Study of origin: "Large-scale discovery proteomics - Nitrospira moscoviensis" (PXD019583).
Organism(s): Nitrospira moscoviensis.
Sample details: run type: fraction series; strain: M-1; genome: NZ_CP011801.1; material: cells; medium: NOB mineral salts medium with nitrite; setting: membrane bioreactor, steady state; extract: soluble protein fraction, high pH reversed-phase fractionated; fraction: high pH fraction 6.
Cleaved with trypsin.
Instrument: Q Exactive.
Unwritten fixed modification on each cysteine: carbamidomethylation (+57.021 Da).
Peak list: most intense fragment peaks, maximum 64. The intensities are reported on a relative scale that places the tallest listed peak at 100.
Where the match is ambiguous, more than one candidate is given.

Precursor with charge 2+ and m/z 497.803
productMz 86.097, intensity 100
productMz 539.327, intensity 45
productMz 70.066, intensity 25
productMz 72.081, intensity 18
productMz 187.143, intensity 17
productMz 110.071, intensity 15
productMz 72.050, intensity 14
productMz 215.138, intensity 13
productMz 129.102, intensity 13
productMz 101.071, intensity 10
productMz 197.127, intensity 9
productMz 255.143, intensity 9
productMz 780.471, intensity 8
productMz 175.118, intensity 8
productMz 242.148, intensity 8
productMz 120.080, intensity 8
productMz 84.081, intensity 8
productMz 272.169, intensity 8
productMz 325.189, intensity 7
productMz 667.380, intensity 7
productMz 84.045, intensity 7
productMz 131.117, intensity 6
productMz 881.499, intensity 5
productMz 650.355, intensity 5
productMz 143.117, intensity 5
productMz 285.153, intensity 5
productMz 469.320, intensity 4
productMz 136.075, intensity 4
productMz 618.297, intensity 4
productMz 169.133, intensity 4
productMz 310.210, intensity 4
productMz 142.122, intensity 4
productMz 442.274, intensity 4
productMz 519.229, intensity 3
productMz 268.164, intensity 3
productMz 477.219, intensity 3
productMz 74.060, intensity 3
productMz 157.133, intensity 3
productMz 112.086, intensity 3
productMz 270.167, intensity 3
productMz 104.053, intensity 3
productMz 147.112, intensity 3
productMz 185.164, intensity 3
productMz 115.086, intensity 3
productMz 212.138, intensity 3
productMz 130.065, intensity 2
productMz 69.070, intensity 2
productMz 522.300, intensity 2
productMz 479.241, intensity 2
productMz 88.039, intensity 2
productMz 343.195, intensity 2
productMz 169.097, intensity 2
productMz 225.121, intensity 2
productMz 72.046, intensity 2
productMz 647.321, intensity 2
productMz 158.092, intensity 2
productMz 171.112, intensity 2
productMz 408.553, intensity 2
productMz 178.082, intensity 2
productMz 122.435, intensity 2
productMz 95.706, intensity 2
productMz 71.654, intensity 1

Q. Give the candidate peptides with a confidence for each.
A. {"ITIQPGLPR": "99%"}

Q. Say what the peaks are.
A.
m/z 70.066: imm(P)
m/z 74.060: imm(T)
m/z 84.045: imm(Q-NH3)
m/z 86.097: imm(L/I)
m/z 101.071: imm(Q)
m/z 112.086: imm(R-NH3)
m/z 143.117: internal GL-CO
m/z 158.092: y1-NH3
m/z 171.112: internal GL
m/z 175.118: y1
m/z 187.143: a2
m/z 197.127: b2-H2O
m/z 215.138: b2
m/z 242.148: internal IQ
m/z 255.143: y2-NH3
m/z 268.164: internal PGL
m/z 270.167: y5^2
m/z 272.169: y2
m/z 310.210: b3-H2O
m/z 343.195: internal TIQ
m/z 442.274: y4
m/z 522.300: y5-NH3
m/z 539.327: y5
m/z 650.355: y6-NH3
m/z 667.380: y6
m/z 780.471: y7

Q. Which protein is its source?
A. histidine kinase (NITMOv2_4540, A0A0K2GJ87), residues 538 to 546.

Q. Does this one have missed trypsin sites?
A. Zero missed sites.